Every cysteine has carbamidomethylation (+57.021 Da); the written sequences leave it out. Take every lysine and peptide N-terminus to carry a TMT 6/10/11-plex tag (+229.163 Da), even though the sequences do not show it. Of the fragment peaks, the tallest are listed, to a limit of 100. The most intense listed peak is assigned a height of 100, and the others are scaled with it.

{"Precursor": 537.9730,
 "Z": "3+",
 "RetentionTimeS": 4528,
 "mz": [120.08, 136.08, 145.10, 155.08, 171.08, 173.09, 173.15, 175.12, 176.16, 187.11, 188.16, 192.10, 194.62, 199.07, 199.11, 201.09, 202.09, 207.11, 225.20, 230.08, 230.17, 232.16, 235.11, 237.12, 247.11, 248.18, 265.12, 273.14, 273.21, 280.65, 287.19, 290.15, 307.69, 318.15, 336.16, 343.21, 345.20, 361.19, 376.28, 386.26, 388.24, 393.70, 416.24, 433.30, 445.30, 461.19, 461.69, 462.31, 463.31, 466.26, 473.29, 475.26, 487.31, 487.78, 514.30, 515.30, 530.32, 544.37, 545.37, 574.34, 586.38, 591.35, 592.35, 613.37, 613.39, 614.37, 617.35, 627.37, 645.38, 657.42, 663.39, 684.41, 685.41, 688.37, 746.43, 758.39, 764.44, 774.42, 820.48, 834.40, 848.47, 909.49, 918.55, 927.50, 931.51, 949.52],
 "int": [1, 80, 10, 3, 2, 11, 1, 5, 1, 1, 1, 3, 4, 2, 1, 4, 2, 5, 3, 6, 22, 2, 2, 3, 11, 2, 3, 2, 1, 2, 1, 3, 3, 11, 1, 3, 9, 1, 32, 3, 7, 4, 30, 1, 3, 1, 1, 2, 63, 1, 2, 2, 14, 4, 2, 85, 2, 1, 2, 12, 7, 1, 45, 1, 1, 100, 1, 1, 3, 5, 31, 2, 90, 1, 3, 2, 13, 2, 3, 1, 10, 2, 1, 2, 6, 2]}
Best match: DAVVAYTAESK, probability 99%
Chemical formula: C66[13C]8H120N14[15N]2O23 | Precursor mass error: +3.1 ppm | Share of listed intensity explained: 89% | Backbone bonds with an ion: 10 of 10 | Taxon: Mus musculus
Fragment matches: 614.37 [b4+], 685.41 [b5+], 515.30 [b3+], 136.08 [immonium Y], 463.31 [y2+], 592.35 [y3+], 376.28 [y1+], 663.39 [y4+], 416.24 [b2+], 230.17 [intact tag], 487.31 [a3+], 764.44 [y5+], 574.34 [y3-H2O+], 247.11 [internal-YT-H2O], 318.15 [internal-AYT-H2O], 173.09 [internal-TA], 145.10 [internal-TA-CO], 848.47 [b6+], 345.20 [b1+], 388.24 [a2+], 586.38 [a4+], 931.51 [b7-H2O+], 207.11 [internal-AY-CO], 657.42 [a5+], 201.09 [internal-AE], 265.12 [internal-YT], 155.08 [internal-TA-H2O], 820.48 [a6+], 645.38 [y4-H2O+], 445.30 [y2-H2O+], 237.12 [internal-YT-CO], 746.43 [y5-H2O+], 232.16 [y2++], 927.50 [y6+], 235.11 [internal-AY], 909.49 [y6-H2O+], 949.52 [b7+], 336.16 [internal-AYT]

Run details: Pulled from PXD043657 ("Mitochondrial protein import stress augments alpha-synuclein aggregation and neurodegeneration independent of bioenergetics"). Sample origin: Mus musculus. Conditions of this sample: material: spinal cord, Triton X-100 insoluble fraction; extract: 0.5% Triton X-100 insoluble fraction. Proteolysis was carried out with trypsin. The mass spectrometer was Orbitrap Fusion Lumos.